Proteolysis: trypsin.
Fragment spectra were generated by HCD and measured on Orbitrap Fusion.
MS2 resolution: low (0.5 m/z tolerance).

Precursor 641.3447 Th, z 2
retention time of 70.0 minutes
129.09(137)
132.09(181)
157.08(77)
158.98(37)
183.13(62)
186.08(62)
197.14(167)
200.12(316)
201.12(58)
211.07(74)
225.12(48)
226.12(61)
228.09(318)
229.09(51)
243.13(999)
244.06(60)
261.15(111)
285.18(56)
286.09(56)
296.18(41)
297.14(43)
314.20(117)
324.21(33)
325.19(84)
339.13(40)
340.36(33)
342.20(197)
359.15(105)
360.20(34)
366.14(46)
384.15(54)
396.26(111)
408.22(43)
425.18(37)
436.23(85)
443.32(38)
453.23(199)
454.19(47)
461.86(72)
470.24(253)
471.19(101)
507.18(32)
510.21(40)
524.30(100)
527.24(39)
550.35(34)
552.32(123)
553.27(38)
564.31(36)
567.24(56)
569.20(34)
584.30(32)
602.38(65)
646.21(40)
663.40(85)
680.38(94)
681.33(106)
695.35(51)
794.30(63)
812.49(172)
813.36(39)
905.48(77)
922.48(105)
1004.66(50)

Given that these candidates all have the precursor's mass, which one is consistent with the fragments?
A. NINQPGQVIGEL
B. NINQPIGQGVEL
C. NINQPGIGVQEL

B, that is, NINQPIGQGVEL. The matched b and y ions number 7 for A, 11 for B and 8 for C.

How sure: high
Peak annotations:
- 132.09: y1
- 200.12: a2
- 211.07: b2-NH3
- 228.09: b2
- 243.13: y2-H2O
- 261.15: y2
- 314.20: a3
- 324.21: b3-H2O
- 325.19: b3-NH3
- 342.20: b3
- 360.20: y3
- 453.23: b4-NH3
- 454.19: b4-NH3 isotope
- 470.24: b4
- 471.19: b4 isotope
- 527.24: y5-H2O
- 550.35: b5-NH3
- 567.24: b5
- 584.30: y6-H2O
- 602.38: y6
- 663.40: b6-NH3
- 680.38: b6
- 812.49: y8
- 813.36: y8 isotope
- 905.48: b9-NH3
- 922.48: b9